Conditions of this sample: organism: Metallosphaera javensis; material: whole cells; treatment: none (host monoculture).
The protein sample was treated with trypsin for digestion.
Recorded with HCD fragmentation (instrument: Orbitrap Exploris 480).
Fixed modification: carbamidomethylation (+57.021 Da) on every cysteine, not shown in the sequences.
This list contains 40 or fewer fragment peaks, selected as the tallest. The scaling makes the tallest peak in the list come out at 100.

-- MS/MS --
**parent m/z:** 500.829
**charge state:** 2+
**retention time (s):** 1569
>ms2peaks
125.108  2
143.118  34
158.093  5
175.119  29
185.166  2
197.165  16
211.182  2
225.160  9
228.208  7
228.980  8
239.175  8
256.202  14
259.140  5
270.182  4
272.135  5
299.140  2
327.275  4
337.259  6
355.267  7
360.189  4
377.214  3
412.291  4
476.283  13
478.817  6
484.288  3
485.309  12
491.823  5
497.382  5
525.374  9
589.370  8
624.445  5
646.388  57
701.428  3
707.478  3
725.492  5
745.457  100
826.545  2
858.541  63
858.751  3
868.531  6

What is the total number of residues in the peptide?
The peptide has 9 residues.

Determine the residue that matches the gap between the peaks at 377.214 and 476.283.
The step is 99.069; valine (V) has residue mass 99.068 and matches it.

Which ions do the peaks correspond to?
mz,ion
745.457,y7
858.541,y8
646.388,y6
175.119,y1
256.202,b2
476.283,y4
525.374,b5
589.370,y5
239.175,b2-NH3
355.267,b3
228.208,a2
337.259,b3-H2O
158.093,y1-NH3
497.382,a5
624.445,b6
725.492,b7
491.823,precursor-H2O(2+)
259.140,y2-NH3
412.291,b4
270.182,internal-LVG
360.189,y3-NH3
327.275,a3
377.214,y3
707.478,b7-H2O
826.545,b8

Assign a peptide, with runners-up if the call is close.
#1 K(+14.02)LVGIVTTR | 90%